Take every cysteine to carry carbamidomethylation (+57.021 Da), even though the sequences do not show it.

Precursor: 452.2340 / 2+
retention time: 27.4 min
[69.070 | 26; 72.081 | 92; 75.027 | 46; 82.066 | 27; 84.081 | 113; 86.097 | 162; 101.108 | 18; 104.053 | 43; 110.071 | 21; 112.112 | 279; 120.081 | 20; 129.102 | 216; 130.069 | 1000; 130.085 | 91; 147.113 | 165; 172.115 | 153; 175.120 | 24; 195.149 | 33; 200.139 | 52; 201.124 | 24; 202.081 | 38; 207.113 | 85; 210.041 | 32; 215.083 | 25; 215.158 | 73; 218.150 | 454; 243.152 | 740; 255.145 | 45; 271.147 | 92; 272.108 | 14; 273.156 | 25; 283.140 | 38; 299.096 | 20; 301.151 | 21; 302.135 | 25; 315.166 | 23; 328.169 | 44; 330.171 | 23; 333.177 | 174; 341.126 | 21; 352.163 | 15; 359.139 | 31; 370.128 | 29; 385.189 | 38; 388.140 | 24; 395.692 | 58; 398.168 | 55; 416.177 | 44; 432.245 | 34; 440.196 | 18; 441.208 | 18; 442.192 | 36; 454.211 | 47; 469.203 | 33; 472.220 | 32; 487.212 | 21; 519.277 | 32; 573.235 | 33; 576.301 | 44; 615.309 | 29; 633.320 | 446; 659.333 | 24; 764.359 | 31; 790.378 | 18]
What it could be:
  [Delta:H(2)C(2)]-IMGGSVDAK	good
PTMs: an acetaldehyde adduct on the N-terminus; Theoretical neutral mass: 902.4532 Da; Mass error: +0.3 ppm; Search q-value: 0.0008; Observed mass: 902.453 Da
Fragment annotation:
[69.070 | 26 "n/a"; 72.081 | 92 "Imm-V"; 75.027 | 46 "n/a"; 82.066 | 27 "n/a"; 84.081 | 113 "Imm-K-NH3"; 86.097 | 162 "Imm-L/I"; 101.108 | 18 "Imm-K"; 104.053 | 43 "Imm-M"; 110.071 | 21 "n/a"; 112.112 | 279 "a(1)"; 120.081 | 20 "n/a"; 129.102 | 216 "y(1)-H2O"; 130.069 | 1000 "n/a"; 130.085 | 91 "y(1)-NH3"; 147.113 | 165 "y(1)"; 172.115 | 153 "n/a"; 175.120 | 24 "n/a"; 195.149 | 33 "n/a"; 200.139 | 52 "y(2)-H2O"; 201.124 | 24 "y(2)-NH3"; 202.081 | 38 "internal-GGS"; 207.113 | 85 "n/a"; 210.041 | 32 "n/a"; 215.083 | 25 "n/a"; 215.158 | 73 "n/a"; 218.150 | 454 "y(2)"; 243.152 | 740 "a(2)"; 255.145 | 45 "n/a"; 271.147 | 92 "b(2)"; 272.108 | 14 "n/a"; 273.156 | 25 "n/a"; 283.140 | 38 "n/a"; 299.096 | 20 "n/a"; 301.151 | 21 "internal-GGSV"; 302.135 | 25 "internal-SVD"; 315.166 | 23 "y(3)-H2O"; 328.169 | 44 "b(3)"; 330.171 | 23 "n/a"; 333.177 | 174 "y(3)"; 341.126 | 21 "n/a"; 352.163 | 15 "n/a"; 359.139 | 31 "n/a"; 370.128 | 29 "n/a"; 385.189 | 38 "b(4)"; 388.140 | 24 "n/a"; 395.692 | 58 "n/a"; 398.168 | 55 "n/a"; 416.177 | 44 "n/a"; 432.245 | 34 "y(4)"; 440.196 | 18 "n/a"; 441.208 | 18 "n/a"; 442.192 | 36 "n/a"; 454.211 | 47 "b(5)-H2O"; 469.203 | 33 "n/a"; 472.220 | 32 "b(5)"; 487.212 | 21 "n/a"; 519.277 | 32 "y(5)"; 573.235 | 33 "n/a"; 576.301 | 44 "y(6)"; 615.309 | 29 "y(7)-H2O"; 633.320 | 446 "y(7)"; 659.333 | 24 "n/a"; 764.359 | 31 "y(8)"; 790.378 | 18 "n/a"]

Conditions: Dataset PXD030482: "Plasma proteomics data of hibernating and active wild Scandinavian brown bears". The sample analysed here came from Ursus arctos arctos. Sample details: material: blood plasma (EDTA); extract: 50K MWCO filter permeate. Protease used: trypsin. Instrument and fragmentation method: Q Exactive HF, HCD.